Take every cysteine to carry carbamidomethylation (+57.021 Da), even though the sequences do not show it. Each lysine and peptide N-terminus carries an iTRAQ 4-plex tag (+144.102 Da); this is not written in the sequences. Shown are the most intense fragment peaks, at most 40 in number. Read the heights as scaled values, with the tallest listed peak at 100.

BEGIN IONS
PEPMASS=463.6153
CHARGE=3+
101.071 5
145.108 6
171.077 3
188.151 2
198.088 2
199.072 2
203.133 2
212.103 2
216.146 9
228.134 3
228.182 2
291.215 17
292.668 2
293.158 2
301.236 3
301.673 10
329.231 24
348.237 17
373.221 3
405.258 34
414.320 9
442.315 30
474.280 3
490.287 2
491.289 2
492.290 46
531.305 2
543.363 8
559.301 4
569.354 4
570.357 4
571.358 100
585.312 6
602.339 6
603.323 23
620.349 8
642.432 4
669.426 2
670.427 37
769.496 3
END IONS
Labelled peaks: 101.07 imm Q, 145.11 tag ion, 188.15 a1, 203.13 y3^2, 216.15 b1, 228.13 int VQ, 291.22 y1, 301.24 a2, 301.67 y5-H2O^2, 329.23 b2, 348.24 y2, 405.26 y3, 414.32 a3, 442.32 b3, 474.28 y4-H2O, 492.29 y4, 543.36 a4, 571.36 b4, 602.34 y5-H2O, 603.32 y5-NH3, 620.35 y5, 642.43 a5, 670.43 b5, 769.50 b6
Putative peptide: ALLEVVQSGGK (0.99)
Backbone bonds with an ion: 10 of 10
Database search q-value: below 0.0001
Order not fixed by the main ion series: none

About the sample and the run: The specimen is from Mus musculus. Cmtm4 knockout mice made by CRISPR-Cas9 show male infertility. Sperm proteins from pooled knockout and wild-type mice were compared by iTRAQ-labelled quantitative proteomics. Digested with trypsin. Data acquired on Q Exactive.